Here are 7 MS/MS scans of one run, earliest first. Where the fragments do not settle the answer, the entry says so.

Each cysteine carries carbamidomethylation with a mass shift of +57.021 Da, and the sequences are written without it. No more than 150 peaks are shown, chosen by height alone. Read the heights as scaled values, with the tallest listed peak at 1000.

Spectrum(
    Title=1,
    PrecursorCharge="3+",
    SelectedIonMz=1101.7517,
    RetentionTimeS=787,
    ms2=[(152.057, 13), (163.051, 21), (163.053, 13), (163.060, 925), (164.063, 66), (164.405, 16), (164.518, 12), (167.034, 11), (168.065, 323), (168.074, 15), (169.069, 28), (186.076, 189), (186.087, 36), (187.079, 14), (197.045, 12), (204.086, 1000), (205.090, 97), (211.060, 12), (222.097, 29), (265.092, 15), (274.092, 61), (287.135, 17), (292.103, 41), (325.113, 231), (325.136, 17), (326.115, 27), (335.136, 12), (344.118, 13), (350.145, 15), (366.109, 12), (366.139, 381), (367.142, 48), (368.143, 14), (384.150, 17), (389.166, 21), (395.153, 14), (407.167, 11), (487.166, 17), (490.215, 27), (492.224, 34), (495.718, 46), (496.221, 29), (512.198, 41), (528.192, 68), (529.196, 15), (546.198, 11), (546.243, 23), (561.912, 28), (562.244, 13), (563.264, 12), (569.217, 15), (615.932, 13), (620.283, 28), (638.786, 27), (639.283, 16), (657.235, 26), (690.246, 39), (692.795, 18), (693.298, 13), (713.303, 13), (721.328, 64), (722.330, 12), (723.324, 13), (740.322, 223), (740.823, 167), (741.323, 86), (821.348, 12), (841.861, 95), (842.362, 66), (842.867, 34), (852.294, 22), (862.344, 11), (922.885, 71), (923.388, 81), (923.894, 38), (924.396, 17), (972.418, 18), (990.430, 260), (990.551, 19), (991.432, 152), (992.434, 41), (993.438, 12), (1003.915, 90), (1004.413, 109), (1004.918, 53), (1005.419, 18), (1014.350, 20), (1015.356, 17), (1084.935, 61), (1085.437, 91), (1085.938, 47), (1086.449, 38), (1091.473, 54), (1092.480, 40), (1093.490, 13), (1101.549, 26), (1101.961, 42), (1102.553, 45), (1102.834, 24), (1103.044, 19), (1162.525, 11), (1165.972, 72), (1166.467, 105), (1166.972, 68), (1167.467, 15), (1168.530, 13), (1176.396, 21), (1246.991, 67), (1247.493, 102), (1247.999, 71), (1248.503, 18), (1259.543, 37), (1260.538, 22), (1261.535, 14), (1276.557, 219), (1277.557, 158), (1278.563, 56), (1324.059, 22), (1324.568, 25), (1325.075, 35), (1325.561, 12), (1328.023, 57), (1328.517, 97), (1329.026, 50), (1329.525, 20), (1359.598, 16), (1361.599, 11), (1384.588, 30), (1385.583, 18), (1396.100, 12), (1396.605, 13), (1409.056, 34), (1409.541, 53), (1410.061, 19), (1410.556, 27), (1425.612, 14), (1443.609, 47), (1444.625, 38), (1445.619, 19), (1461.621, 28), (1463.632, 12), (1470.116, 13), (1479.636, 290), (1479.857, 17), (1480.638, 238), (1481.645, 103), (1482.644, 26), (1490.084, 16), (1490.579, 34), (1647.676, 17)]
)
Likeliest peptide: NATPGDTGAGCQK plus an N-glycan near 2027 Da; its composition is open (confidence 90%)
Annotation: oxonium HexNAc-2H2O (168.07); b2-H2O (168.07); oxonium HexNAc-2H2O iso1 (169.07); oxonium HexNAc-H2O (186.08); b2 (186.09); oxonium HexNAc-H2O iso1 (187.08); oxonium HexNAc (204.09); oxonium HexNAc iso1 (205.09); b3 (287.14); oxonium HexHexNAc (366.14); oxonium HexHexNAc iso1 (367.14); oxonium HexHexNAc iso2 (368.14); y4 (492.22); y10 2+ (495.72); y10 2+ iso1 (496.22); oxonium Hex2HexNAc (528.19); oxonium Hex2HexNAc iso1 (529.20); y11 2+ (546.24); y5 (563.26); y6 (620.28); Y0 2+ (638.79); Y0 2+ iso1 (639.28); y7 (721.33); y7 iso1 (722.33); Y1 2+ (740.32); Y1 2+ iso1 (740.82); Y1 2+ iso2 (741.32); Y2 2+ (841.86); Y2 2+ iso1 (842.36); Y2 2+ iso2 (842.87); Y3 2+ (922.89); Y3 2+ iso1 (923.39); Y3 2+ iso2 (923.89); Y3 2+ iso3 (924.40); y10-H2O (972.42); y10 (990.43); y10 iso1 (991.43); y10 iso2 (992.43); y10 iso3 (993.44); Y4 2+ (1003.92); Y4 2+ iso1 (1004.41); Y4 2+ iso2 (1004.92); Y4 2+ iso3 (1005.42); Y5 2+ (1084.94); Y5 2+ iso1 (1085.44); Y5 2+ iso2 (1085.94); y11 (1091.47); y11 iso1 (1092.48); y11 iso2 (1093.49); y12 (1162.53); Y0 (1276.56); Y0 iso1 (1277.56); Y0 iso2 (1278.56); Y1 (1479.64); Y1 iso1 (1480.64); Y1 iso2 (1481.65); Y1 iso3 (1482.64)

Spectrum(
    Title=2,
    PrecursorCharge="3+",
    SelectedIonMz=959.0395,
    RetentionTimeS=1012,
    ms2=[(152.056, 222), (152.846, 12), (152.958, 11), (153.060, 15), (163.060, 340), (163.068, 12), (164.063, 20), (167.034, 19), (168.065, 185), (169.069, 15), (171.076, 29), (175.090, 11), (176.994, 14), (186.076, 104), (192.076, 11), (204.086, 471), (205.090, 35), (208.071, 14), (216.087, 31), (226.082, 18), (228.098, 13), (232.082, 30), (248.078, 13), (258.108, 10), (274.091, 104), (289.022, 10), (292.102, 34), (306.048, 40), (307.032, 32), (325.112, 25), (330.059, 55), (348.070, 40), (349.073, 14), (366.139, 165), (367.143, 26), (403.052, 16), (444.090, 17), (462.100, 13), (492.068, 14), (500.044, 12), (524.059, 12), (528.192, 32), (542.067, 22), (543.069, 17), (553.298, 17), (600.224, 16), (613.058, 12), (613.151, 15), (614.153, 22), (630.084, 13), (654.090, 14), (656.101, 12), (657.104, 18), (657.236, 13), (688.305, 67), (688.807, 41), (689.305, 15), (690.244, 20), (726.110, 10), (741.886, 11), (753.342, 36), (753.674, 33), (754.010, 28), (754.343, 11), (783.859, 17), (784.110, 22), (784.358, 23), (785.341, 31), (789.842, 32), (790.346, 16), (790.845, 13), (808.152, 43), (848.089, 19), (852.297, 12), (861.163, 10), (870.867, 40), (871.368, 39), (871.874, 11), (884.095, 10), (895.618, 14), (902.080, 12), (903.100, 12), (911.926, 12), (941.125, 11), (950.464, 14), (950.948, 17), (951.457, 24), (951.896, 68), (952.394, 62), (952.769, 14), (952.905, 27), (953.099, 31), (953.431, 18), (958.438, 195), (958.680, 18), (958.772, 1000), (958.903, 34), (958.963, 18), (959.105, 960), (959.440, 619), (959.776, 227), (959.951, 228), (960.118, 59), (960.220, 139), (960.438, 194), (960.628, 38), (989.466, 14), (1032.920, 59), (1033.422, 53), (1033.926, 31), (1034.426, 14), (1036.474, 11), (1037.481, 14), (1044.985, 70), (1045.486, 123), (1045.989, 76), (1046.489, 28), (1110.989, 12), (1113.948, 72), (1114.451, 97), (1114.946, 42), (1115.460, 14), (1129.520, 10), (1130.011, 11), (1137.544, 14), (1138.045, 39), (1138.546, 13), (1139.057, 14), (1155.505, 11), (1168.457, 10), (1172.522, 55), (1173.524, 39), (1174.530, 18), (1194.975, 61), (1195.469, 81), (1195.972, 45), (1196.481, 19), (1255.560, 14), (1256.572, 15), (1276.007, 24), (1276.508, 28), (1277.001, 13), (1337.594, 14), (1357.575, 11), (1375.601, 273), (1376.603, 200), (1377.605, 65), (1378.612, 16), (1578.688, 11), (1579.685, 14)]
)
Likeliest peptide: unknown

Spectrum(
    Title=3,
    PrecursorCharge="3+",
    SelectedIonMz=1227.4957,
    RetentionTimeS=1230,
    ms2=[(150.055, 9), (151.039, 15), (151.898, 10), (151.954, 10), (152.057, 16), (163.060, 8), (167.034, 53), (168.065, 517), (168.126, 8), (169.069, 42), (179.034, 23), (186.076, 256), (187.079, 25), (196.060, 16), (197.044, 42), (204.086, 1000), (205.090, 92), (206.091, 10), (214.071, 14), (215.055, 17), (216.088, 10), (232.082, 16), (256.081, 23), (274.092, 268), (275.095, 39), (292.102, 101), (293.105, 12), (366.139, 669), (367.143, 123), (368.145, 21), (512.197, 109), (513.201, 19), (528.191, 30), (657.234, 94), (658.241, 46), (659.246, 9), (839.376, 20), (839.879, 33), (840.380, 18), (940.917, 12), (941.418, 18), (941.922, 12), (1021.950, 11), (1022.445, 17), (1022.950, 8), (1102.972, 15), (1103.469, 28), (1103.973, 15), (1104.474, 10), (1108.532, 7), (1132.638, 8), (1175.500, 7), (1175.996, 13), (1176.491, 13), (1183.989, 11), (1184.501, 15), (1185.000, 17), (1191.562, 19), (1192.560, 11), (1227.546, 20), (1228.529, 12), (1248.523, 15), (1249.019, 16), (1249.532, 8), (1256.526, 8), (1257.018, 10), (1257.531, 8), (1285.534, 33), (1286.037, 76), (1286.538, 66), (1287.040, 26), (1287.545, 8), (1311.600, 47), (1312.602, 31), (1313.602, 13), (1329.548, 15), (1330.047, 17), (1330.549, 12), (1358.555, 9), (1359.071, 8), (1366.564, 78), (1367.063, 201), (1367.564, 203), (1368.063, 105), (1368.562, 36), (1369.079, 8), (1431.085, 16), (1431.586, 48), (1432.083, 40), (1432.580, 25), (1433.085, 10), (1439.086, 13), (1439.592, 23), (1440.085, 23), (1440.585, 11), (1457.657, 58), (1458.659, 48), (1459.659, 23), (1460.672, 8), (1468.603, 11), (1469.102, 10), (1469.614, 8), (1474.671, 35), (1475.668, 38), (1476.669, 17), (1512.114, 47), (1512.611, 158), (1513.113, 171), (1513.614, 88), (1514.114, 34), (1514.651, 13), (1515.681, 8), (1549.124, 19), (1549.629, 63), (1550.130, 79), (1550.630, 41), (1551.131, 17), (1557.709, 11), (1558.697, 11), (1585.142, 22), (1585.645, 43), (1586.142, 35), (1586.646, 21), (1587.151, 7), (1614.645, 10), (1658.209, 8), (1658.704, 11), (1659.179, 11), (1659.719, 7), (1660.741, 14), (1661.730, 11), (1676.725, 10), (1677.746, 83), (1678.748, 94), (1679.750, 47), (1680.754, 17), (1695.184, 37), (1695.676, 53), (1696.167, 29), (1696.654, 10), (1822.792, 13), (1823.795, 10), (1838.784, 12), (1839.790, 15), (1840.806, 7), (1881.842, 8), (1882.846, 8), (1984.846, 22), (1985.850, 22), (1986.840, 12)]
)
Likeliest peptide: unassigned

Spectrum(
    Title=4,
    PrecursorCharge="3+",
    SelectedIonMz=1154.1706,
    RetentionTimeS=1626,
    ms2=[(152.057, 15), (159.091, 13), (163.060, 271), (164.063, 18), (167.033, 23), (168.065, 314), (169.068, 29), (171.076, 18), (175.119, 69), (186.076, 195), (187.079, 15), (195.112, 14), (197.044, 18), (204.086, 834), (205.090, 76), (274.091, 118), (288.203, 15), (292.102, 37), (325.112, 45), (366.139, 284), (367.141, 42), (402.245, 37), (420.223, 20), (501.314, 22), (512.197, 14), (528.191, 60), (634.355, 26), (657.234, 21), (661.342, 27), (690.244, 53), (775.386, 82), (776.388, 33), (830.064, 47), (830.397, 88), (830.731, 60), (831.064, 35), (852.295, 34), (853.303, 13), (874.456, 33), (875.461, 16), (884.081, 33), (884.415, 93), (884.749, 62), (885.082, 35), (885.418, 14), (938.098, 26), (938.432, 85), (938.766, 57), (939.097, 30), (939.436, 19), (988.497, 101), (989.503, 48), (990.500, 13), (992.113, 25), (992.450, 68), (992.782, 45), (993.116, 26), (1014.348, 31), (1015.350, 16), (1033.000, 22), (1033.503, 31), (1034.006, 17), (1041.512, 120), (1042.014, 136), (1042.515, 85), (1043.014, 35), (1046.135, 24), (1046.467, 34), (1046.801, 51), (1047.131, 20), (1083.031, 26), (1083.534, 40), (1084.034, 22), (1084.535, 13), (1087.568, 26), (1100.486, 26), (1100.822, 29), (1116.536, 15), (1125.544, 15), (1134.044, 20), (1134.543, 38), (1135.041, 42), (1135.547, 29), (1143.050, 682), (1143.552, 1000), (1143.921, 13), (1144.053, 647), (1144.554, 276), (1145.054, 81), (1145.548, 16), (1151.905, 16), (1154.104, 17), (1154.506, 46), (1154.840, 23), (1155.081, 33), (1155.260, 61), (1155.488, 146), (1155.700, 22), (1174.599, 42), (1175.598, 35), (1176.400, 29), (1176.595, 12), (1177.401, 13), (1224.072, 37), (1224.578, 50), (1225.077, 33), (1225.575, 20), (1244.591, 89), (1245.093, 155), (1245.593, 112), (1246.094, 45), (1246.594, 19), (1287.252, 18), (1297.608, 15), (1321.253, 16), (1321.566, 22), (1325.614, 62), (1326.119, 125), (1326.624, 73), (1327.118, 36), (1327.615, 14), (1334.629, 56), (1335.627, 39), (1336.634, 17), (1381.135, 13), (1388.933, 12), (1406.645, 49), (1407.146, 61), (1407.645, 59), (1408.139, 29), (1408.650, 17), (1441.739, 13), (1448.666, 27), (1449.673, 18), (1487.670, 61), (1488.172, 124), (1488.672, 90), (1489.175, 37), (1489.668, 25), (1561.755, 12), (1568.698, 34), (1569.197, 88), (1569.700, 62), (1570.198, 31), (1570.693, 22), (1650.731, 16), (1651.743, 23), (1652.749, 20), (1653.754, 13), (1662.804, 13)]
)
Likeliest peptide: KYQTLNCSVNVNCVNIR, glycosylated (about 1378 Da of glycan, composition uncertain) (confidence 90%)
Annotation: oxonium HexNAc-2H2O (168.07); oxonium HexNAc-2H2O iso1 (169.07); y1 (175.12); oxonium HexNAc-H2O (186.08); oxonium HexNAc-H2O iso1 (187.08); oxonium HexNAc (204.09); oxonium HexNAc iso1 (205.09); y2 (288.20); oxonium HexHexNAc (366.14); oxonium HexHexNAc iso1 (367.14); y3 (402.25); b3 (420.22); y4 (501.31); oxonium Hex2HexNAc (528.19); b5 (634.36); y5 (661.34); y6 (775.39); y6 iso1 (776.39); Y2 3+ (830.06); Y2 3+ iso1 (830.40); Y2 3+ iso2 (830.73); Y2 3+ iso3 (831.06); y7 (874.46); y7 iso1 (875.46); Y3 3+ (884.08); Y3 3+ iso1 (884.42); Y3 3+ iso2 (884.75); Y3 3+ iso3 (885.08); Y4 3+ (938.10); y8 (988.50); y8 iso1 (989.50); y8 iso2 (990.50); Y5 3+ (992.11); Y5 3+ iso1 (992.45); Y5 3+ iso2 (992.78); Y5 3+ iso3 (993.12); Y0 2+ (1041.51); Y0 2+ iso1 (1042.01); Y0 2+ iso2 (1042.52); Y0 2+ iso3 (1043.01); y9 (1087.57); Y1 2+ (1143.05); Y1 2+ iso1 (1143.55); Y1 2+ iso2 (1144.05); Y1 2+ iso3 (1144.55); y10 (1174.60); y10 iso1 (1175.60); y10 iso2 (1176.60); Y2 2+ (1244.59); Y2 2+ iso1 (1245.09); Y2 2+ iso2 (1245.59); Y2 2+ iso3 (1246.09); Y3 2+ (1325.61); Y3 2+ iso1 (1326.12); Y3 2+ iso2 (1326.62); Y3 2+ iso3 (1327.12); y11 (1334.63); y11 iso1 (1335.63); y11 iso2 (1336.63); Y4 2+ (1406.65); Y4 2+ iso1 (1407.15); Y4 2+ iso2 (1407.65); Y4 2+ iso3 (1408.14); y12 (1448.67); y12 iso1 (1449.67); Y5 2+ (1487.67); Y5 2+ iso1 (1488.17); Y5 2+ iso2 (1488.67); Y5 2+ iso3 (1489.18); y13 (1561.76); y14 (1662.80)

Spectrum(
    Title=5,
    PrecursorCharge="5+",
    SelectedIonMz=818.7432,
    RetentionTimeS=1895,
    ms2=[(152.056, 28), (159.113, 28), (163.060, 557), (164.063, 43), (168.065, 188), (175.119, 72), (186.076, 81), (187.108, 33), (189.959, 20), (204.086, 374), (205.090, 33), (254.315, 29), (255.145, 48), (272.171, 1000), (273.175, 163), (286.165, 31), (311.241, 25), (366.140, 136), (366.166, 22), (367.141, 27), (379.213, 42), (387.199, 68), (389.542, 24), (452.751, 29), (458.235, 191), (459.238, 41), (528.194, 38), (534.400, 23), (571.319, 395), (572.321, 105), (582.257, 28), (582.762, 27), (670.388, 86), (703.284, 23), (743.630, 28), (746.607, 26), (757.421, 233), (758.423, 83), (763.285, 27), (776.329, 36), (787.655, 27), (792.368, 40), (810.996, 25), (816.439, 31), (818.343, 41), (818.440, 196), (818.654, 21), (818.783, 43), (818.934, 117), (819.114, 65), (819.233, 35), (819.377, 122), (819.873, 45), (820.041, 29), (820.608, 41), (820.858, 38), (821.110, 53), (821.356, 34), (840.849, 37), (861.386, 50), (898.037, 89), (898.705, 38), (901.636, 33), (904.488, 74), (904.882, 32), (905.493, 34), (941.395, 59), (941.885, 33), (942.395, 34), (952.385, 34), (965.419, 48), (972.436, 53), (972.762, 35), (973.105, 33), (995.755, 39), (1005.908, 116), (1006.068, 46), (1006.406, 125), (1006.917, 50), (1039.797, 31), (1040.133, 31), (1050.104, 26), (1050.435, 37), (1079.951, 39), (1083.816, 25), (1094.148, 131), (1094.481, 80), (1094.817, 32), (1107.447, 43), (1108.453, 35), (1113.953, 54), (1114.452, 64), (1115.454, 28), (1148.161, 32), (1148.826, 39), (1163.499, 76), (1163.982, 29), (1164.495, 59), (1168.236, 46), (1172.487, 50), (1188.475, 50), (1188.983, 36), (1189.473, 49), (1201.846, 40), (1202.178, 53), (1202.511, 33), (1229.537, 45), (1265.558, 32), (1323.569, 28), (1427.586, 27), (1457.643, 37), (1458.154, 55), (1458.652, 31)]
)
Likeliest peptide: HNN[+1378.4757]DTQHIWESDSNEFSVIADPR (confidence 90%)
Modified residues: an N-glycan of composition HexNAc2Hex6 on N3
Precursor mass error: +0.8 ppm
Annotation: internal SV-CO (159.11); oxonium HexNAc-2H2O (168.07); y1 (175.12); oxonium HexNAc-H2O (186.08); internal SV (187.11); oxonium HexNAc (204.09); oxonium HexNAc iso1 (205.09); y2-NH3 (255.15); y2 (272.17); y2 iso1 (273.18); y5 2+ (286.17); oxonium HexHexNAc (366.14); oxonium HexHexNAc iso1 (367.14); y7 2+ (379.21); y3 (387.20); y8 2+ (452.75); y4 (458.24); y4 iso1 (459.24); oxonium Hex2HexNAc (528.19); y5 (571.32); y5 iso1 (572.32); y6 (670.39); y7 (757.42); y7 iso1 (758.42); Y3 4+ (820.61); Y3 4+ iso1 (820.86); Y3 4+ iso2 (821.11); Y3 4+ iso3 (821.36); Y5 4+ (901.64); y8 (904.49); y8 iso1 (905.49); Y2 3+ (1039.80); Y2 3+ iso1 (1040.13); Y5 3+ (1201.85); Y5 3+ iso1 (1202.18); Y5 3+ iso2 (1202.51); Y1 2+ (1457.64); Y1 2+ iso1 (1458.15); Y1 2+ iso2 (1458.65)

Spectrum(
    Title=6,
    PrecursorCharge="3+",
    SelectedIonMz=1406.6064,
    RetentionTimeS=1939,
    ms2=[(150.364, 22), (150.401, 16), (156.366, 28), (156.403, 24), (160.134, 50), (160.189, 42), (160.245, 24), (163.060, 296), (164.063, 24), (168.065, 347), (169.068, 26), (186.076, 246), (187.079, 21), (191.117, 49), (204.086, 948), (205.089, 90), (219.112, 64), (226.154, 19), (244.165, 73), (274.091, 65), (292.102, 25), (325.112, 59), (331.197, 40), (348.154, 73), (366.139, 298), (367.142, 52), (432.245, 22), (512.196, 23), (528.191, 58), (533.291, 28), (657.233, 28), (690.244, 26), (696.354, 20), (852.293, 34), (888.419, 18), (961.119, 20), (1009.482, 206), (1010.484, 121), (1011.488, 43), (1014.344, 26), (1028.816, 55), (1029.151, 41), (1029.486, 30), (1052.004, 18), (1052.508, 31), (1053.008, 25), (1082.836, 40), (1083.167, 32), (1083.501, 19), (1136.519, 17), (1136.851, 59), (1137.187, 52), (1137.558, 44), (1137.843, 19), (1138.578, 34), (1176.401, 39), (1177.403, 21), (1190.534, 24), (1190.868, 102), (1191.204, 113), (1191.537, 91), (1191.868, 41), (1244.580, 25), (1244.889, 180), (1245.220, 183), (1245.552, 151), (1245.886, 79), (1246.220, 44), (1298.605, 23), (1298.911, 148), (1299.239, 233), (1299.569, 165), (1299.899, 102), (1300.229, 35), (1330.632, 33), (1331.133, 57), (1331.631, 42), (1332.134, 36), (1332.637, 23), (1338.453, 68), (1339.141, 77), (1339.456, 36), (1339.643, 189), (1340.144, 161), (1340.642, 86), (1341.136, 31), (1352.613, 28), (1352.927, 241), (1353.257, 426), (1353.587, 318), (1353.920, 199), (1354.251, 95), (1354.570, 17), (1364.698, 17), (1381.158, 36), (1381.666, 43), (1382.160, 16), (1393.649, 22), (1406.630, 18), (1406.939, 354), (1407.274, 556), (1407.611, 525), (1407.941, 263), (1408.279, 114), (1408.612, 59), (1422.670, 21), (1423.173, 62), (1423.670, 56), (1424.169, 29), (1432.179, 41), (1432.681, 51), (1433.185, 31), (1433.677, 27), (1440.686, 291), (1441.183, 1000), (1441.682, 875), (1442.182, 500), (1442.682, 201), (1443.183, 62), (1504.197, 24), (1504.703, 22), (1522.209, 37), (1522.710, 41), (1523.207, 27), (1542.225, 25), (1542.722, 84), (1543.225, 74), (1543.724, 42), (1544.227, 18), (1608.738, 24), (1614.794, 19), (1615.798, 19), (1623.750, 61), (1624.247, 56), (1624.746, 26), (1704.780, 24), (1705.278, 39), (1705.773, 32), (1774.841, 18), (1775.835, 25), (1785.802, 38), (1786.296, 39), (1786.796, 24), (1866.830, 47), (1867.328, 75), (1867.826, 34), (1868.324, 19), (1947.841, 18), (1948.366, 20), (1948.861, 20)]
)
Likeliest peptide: FAEINGSALCSYNLKPSEYTTSPK, glycosylated (about 1541 Da of glycan, composition uncertain) (confidence 90%)
Annotation: oxonium HexNAc-2H2O (168.07); oxonium HexNAc-2H2O iso1 (169.07); oxonium HexNAc-H2O (186.08); oxonium HexNAc-H2O iso1 (187.08); a2 (191.12); oxonium HexNAc (204.09); oxonium HexNAc iso1 (205.09); b2 (219.11); y2-H2O (226.15); y2 (244.17); y3 (331.20); b3 (348.15); oxonium HexHexNAc (366.14); oxonium HexHexNAc iso1 (367.14); y4 (432.25); oxonium Hex2HexNAc (528.19); y5 (533.29); y6 (696.35); y9 (1009.48); y9 iso1 (1010.48); y9 iso2 (1011.49); y19 2+ (1052.00); y19 2+ iso1 (1052.51); y19 2+ iso2 (1053.01); Y4 3+ (1136.52); Y4 3+ iso1 (1136.85); Y4 3+ iso2 (1137.19); Y5 3+ (1190.53); Y0 2+ (1339.14); Y0 2+ iso1 (1339.64); Y0 2+ iso2 (1340.14); Y0 2+ iso3 (1340.64); y12 (1364.70); Y1 2+ (1440.69); Y2 2+ (1542.23); Y2 2+ iso1 (1542.72); Y2 2+ iso2 (1543.23); Y2 2+ iso3 (1543.72); y14 (1614.79); y14 iso1 (1615.80); y15 (1774.84); y15 iso1 (1775.84)

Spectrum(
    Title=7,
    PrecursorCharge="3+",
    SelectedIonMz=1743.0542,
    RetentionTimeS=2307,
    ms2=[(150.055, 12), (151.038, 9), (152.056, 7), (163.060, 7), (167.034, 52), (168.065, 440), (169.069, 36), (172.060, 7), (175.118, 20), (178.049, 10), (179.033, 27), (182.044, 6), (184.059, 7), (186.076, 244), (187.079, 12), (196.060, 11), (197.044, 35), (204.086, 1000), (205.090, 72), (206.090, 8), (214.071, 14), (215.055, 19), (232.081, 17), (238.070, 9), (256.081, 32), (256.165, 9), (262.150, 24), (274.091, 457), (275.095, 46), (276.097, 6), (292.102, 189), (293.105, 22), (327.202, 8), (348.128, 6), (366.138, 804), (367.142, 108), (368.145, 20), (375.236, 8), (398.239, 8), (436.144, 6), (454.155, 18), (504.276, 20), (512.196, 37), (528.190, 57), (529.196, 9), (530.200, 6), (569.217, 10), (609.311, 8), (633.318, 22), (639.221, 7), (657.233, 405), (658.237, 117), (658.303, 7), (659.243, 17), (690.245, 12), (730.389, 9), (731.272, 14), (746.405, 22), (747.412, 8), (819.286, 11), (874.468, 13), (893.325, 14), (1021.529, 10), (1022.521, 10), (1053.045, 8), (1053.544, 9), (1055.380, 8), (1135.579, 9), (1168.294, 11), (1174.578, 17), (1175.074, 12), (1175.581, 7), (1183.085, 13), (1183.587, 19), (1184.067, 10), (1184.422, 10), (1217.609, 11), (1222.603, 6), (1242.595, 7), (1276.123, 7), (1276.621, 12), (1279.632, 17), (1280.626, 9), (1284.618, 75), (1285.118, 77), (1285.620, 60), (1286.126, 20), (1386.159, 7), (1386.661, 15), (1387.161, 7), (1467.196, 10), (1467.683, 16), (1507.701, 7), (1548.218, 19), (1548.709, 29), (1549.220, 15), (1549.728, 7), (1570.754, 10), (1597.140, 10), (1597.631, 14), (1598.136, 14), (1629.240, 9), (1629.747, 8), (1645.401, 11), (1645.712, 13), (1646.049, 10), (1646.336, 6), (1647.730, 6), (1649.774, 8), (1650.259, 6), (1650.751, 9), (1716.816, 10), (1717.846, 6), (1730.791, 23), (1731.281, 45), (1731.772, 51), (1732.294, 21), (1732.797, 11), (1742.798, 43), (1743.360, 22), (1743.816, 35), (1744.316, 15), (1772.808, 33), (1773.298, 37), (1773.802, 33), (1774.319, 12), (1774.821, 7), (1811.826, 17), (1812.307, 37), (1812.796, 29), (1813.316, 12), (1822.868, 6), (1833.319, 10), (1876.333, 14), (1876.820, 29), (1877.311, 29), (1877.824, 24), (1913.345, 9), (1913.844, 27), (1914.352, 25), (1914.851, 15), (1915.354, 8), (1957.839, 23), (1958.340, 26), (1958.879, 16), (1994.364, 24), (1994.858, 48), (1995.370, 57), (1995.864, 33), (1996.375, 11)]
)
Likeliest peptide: AALAAFNAQNNGSNFQLEEISR with an N-glycan of about 2862 Da, composition not settled (confidence 90%)
Annotation: oxonium HexNAc-2H2O (168.07); oxonium HexNAc-2H2O iso1 (169.07); y1 (175.12); oxonium HexNAc-H2O (186.08); oxonium HexNAc-H2O iso1 (187.08); oxonium HexNAc (204.09); oxonium HexNAc iso1 (205.09); internal ALA (256.17); y2 (262.15); oxonium NeuAc-H2O (274.09); oxonium NeuAc-H2O iso1 (275.10); oxonium NeuAc-H2O iso2 (276.10); oxonium NeuAc (292.10); oxonium NeuAc iso1 (293.11); internal ALAA (327.20); oxonium HexHexNAc (366.14); oxonium HexHexNAc iso1 (367.14); oxonium HexHexNAc iso2 (368.15); y4 (504.28); oxonium HexHexNAcFuc (512.20); oxonium Hex2HexNAc (528.19); oxonium Hex2HexNAc iso1 (529.20); oxonium Hex2HexNAc iso2 (530.20); y5 (633.32); oxonium HexHexNAcNeuAc (657.23); oxonium HexHexNAcNeuAc iso1 (658.24); oxonium HexHexNAcNeuAc iso2 (659.24); y6 (746.41); y6 iso1 (747.41); y7 (874.47); y8 (1021.53); Y0 2+ (1183.09); Y0 2+ iso1 (1183.59); y11 (1279.63); y11 iso1 (1280.63); Y1 2+ (1284.62); Y1 2+ iso1 (1285.12); Y1 2+ iso2 (1285.62); Y1 2+ iso3 (1286.13); Y4 2+ (1548.22); Y4 2+ iso1 (1548.71); Y4 2+ iso2 (1549.22); Y4 2+ iso3 (1549.73)

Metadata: Digested with trypsin. Peptides were fragmented with HCD.